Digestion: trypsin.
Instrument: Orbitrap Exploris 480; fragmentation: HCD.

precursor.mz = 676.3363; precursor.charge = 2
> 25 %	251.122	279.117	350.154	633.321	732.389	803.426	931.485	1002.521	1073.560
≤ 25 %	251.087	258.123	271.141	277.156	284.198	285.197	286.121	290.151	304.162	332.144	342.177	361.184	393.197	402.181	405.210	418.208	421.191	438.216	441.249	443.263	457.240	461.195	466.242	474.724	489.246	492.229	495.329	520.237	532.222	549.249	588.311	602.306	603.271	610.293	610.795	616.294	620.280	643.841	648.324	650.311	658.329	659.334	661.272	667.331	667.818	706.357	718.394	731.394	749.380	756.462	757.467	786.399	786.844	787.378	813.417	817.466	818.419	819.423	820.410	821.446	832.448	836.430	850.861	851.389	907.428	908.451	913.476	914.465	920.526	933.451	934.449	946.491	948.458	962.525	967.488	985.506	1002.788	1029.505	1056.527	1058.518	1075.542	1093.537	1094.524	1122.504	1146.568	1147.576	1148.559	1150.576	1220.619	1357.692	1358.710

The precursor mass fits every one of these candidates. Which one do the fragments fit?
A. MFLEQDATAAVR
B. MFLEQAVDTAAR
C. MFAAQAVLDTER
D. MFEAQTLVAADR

C, i.e. MFAAQAVLDTER.

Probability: 99%
Marked peaks: 251.122 -> a_2; 271.141 -> int(AAQ); 279.117 -> b_2; 284.198 -> int(AVL); 290.151 -> int(FAA); 304.162 -> y_2; 332.144 -> b_3-H2O; 342.177 -> int(AAQA); 350.154 -> b_3; 393.197 -> a_4; 405.210 -> y_3; 418.208 -> int(FAAQ); 421.191 -> b_4; 457.240 -> y_8-H2O^2+; 466.242 -> y_8^2+; 520.237 -> y_4; 532.222 -> b_5-NH3; 549.249 -> b_5; 602.306 -> y_11-NH3^2+; 616.294 -> y_5-NH3; 620.280 -> b_6; 633.321 -> y_5; 667.331 -> p-H2O^2+; 732.389 -> y_6; 786.399 -> y_7-NH3; 803.426 -> y_7; 913.476 -> y_8-H2O; 914.465 -> y_8-NH3; 931.485 -> y_8; 1002.521 -> y_9; 1056.527 -> y_10-NH3; 1073.560 -> y_10; 1220.619 -> y_11